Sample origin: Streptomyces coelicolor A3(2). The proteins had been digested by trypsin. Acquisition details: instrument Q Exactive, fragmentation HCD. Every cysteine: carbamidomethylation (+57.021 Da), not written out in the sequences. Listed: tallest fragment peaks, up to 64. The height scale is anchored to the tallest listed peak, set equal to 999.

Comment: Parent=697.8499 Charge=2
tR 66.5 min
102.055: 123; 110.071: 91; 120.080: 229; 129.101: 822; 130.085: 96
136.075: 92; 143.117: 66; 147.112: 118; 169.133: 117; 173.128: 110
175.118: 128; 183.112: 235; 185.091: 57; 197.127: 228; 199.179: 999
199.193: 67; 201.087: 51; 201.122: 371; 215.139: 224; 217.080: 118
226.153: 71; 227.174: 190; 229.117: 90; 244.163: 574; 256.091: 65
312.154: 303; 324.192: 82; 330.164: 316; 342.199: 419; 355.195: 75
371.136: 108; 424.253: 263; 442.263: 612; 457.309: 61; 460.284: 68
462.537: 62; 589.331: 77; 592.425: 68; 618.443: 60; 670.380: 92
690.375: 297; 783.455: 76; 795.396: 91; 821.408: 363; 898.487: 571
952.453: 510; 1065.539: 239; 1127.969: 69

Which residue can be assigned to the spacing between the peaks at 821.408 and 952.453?
Gap 131.045: methionine (M), residue mass 131.040.

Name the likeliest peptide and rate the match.
ISELMMTEALTR
Conf.: 99%
Next best: -

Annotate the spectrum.
175.118 = y1; 460.284 = y4; 589.331 = y5; 690.375 = y6; 821.408 = y7; 952.453 = y8; 1065.539 = y9; 201.122 = b2; 330.164 = b3; 183.112 = b2-H2O; 312.154 = b3-H2O; 173.128 = a2; 102.055 = immonium E

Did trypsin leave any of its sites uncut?
Zero.

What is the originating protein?
Large ribosomal subunit assembly factor BipA (bipA, Q93IU4), residues 267 to 278.

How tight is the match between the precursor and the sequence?
-6.6 ppm, based on a calculated m/z of 697.8545.